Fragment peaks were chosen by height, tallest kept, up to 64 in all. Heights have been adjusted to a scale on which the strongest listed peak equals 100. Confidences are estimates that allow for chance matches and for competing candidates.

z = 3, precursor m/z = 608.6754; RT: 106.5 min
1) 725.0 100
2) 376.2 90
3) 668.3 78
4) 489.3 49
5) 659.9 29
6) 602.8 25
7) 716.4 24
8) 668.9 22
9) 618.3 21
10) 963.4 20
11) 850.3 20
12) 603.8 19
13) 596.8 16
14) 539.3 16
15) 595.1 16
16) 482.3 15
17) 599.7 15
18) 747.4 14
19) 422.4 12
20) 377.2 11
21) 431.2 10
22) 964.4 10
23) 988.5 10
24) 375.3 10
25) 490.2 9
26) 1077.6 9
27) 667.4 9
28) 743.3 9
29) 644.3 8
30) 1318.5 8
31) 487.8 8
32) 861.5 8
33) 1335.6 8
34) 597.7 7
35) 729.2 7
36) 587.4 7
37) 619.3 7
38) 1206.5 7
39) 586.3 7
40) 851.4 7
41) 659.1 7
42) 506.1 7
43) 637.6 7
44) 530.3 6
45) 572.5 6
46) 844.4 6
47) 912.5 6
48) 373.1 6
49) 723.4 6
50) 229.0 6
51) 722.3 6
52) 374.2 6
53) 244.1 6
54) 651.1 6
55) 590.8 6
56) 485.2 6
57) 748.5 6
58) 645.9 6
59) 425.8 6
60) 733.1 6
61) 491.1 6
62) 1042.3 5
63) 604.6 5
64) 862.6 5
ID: [+229.1629]-IYTDQLNEEIK[+229.1629] [99%]
Modified residues: a TMT 6/10/11-plex tag on the N-terminus and a TMT 6/10/11-plex tag on K11
Explained intensity: 67%
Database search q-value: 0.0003
Source protein: GTPase IMAP family member 7 (GIMAP7, Q8NHV1)
Observed mass: 1823.004 Da
Residues whose order the peaks leave open: I1-Y2, T3-D4
Assigned peaks:
ion	m/z
y1	376.2
y1 iso1	377.2
b5^2+	425.8
y5^2+	431.2
b6^2+	482.3
y6^2+	487.8
y2	489.3
y2 iso1	490.2
b2	506.1
b7-H2O^2+	530.3
b7^2+	539.3
precursor-H2O^3+	602.8
y3	618.3
y3 iso1	619.3
y9^2+	659.9
b9^2+	668.3
b4	722.3
b10^2+	725.0
y4	747.4
y4 iso1	748.5
y5-NH3	844.4
b5	850.3
b5 iso1	851.4
y5	861.5
y5 iso1	862.6
b6	963.4
b6 iso1	964.4
b7	1077.6
b8	1206.5
b9	1335.6

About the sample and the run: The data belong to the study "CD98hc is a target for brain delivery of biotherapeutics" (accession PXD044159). The sample was prepared from Homo sapiens. enzyme=trypsin. Precursors were fragmented using CID; instrument: Orbitrap Fusion. Fragment m/z values are accurate only to about 0.5.